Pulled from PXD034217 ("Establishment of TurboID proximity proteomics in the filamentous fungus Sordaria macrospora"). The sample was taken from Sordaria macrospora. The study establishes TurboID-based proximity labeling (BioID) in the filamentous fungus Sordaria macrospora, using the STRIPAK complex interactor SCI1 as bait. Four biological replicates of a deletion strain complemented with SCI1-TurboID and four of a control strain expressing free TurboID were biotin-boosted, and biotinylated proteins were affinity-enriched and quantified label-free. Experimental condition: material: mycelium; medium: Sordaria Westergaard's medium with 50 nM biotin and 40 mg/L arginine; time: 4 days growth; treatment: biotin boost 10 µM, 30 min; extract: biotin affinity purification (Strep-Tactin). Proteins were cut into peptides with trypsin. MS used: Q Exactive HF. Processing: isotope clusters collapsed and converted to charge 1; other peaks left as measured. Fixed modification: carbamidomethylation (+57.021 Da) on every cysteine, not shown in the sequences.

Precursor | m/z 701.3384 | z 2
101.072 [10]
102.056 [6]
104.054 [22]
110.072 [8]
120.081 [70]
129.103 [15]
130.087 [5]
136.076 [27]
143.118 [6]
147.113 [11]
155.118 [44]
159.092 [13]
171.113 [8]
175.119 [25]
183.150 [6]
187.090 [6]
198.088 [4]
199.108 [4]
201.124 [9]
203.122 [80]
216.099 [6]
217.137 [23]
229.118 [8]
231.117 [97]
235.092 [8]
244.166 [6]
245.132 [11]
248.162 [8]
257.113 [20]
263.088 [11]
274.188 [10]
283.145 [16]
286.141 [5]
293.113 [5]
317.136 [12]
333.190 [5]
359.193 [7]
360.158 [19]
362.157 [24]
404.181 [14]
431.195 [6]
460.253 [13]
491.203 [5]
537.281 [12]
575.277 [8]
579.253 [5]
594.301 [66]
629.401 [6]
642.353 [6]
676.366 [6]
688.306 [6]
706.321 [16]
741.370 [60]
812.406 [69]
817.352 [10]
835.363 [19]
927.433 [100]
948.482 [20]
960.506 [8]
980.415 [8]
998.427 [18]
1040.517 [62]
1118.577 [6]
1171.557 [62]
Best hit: VMMLDAFGGFASR
Est. probability: 0.99
Elemental formula: C62H96N16O17S2; Monoisotopic mass: 1400.6581 Da; Mass error: +3.0 ppm; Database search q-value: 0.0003; Protein: ABM domain-containing protein (SMACR_08212, A0A8S8ZF44); Protein's organism: Sordaria macrospora; Neutral mass: 1400.662 Da; Residues the ladder does not order: V1-M2, G9-F10, A11-S12
Peak annotations:
- imm(M), 104.054
- imm(F), 120.081
- y(1), 175.119
- int(LD-CO), 201.124
- a(2), 203.122
- int(ML-CO), 217.137
- int(LD), 229.118
- b(2), 231.117
- int(MM-CO), 235.092
- int(ML), 245.132
- int(MM), 263.088
- y(3), 333.190
- int(MLD), 360.158
- b(3), 362.157
- int(MLDA), 431.195
- int(MMLD), 491.203
- y(5), 537.281
- y(6), 594.301
- y(7), 741.370
- y(8), 812.406
- y(9), 927.433
- y(10), 1040.517
- y(11), 1171.557